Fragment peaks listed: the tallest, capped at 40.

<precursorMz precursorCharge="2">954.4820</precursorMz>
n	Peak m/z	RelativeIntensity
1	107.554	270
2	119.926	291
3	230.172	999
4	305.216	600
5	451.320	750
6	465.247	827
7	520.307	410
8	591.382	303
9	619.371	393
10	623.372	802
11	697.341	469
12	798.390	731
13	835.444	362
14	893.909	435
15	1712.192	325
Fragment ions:
  451.320 y1+ +K[+304.2071]
  623.372 y3+ +GD
  465.247 b1+ +[+304.2071]-C[+57.0215]
  697.341 b3+ +MT
  798.390 b4+ +T
  305.216 intact tag
Leading candidate: [+304.2071]-C[+57.0215]MTTVSWDGDK[+304.2071]
Chance of being right: 99%
Other possibilities: none close
Modifications: a TMTpro tag on the N-terminus, carbamidomethylation on C1 and a TMTpro tag on K11
Molecular formula: C69[13C]14H132N16[15N]4O26S2
Theoretical neutral mass: 1906.9414 Da
Precursor error: +4.2 ppm
Share of listed intensity explained: 52%
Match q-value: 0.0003
Stretches of unproven order: M2-T3, V5-D8, G9-D10

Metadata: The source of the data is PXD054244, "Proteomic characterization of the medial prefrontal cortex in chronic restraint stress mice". Derived from Mus musculus. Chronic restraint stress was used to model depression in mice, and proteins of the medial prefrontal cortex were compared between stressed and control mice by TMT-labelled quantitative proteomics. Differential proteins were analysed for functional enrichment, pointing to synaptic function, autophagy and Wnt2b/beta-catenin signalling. Proteins were proteolysed with trypsin. The instrument used was Orbitrap Fusion Lumos.